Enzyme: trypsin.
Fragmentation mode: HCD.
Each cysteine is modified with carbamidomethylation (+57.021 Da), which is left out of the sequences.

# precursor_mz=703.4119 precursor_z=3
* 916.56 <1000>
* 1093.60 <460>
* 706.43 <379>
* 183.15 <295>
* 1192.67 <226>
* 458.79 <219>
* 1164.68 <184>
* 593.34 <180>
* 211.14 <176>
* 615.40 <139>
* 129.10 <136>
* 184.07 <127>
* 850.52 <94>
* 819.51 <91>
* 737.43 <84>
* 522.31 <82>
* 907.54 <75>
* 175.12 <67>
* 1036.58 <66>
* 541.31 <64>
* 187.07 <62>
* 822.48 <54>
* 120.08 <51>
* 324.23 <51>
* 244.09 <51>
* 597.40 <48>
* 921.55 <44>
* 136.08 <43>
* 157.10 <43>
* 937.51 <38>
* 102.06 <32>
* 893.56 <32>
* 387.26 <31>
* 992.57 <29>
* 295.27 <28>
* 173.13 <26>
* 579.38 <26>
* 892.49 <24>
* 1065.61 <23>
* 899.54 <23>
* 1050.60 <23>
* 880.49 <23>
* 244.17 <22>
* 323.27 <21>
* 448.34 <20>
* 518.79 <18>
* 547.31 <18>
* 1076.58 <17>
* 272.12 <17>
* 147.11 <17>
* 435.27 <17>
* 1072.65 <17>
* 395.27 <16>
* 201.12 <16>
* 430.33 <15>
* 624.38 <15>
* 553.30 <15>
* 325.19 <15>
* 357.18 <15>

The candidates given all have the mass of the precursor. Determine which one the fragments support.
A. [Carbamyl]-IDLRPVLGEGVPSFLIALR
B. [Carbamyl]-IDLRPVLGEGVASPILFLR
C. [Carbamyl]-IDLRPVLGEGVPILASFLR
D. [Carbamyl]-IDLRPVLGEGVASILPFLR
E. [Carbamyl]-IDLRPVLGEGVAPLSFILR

C: [Carbamyl]-IDLRPVLGEGVPILASFLR. Matched fragment ions of the b and y series: 16 for A, 16 for B, 20 for C, 16 for D and 15 for E.

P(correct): 99%
Annotated peaks: 916.56 is y8, 1093.60 is b10, 706.43 is y6, 183.15 is PI-CO internal, 1192.67 is b11, 458.79 is y8²⁺, 1164.68 is a11, 593.34 is y5, 211.14 is PI internal, 129.10 is a1, 850.52 is b7, 819.51 is y7, 737.43 is b6, 522.31 is y4, 907.54 is b8, 175.12 is y1, 1036.58 is b9, 541.31 is b4, 187.07 is GE internal, 120.08 is Imm-F, 324.23 is PIL internal, 244.09 is GEG internal, 157.10 is b1, 102.06 is Imm-E, 1065.61 is a10, 899.54 is y8-NH3, 518.79 is b9²⁺, 547.31 is b10²⁺, 1076.58 is b10-NH3, 272.12 is b2, 435.27 is y3, 1072.65 is y10, 395.27 is PILA internal, 553.30 is PVLGEG internal, 357.18 is LGEG internal